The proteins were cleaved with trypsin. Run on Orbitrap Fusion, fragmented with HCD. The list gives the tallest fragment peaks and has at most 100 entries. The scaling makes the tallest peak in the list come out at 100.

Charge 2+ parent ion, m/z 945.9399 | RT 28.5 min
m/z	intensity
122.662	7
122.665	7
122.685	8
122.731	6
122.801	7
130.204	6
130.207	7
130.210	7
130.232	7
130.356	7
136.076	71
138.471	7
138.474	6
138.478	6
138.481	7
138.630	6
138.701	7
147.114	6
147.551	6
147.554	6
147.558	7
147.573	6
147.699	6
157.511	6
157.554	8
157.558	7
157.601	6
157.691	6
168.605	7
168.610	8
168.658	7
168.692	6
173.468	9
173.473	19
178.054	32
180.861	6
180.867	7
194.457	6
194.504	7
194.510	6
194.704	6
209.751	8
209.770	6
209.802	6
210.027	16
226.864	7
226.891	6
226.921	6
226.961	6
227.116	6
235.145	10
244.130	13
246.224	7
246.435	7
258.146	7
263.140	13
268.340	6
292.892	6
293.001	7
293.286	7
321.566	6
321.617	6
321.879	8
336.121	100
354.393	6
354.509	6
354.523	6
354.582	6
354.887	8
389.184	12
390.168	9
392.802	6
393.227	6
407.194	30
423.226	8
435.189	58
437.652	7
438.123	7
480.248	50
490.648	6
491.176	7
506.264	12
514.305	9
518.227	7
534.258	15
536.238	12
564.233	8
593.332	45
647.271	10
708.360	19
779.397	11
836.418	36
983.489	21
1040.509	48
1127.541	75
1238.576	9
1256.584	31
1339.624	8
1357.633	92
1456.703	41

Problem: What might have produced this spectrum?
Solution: GDYVVTESGFGADIGFEK
Posterior probability: 99%
Close rivals: none in contention

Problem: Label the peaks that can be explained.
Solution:
136.08  Y immonium
147.11  y1
235.15  int. YV-CO
258.15  y2-H2O
263.14  int. YV
336.12  b3
407.19  a4
423.23  y3
435.19  b4
480.25  y4
506.26  a5
534.26  b5
593.33  y5
708.36  y6
779.40  y7
836.42  y8
983.49  y9
1040.51  y10
1127.54  y11
1238.58  y12-H2O
1256.58  y12
1339.62  y13-H2O
1357.63  y13
1456.70  y14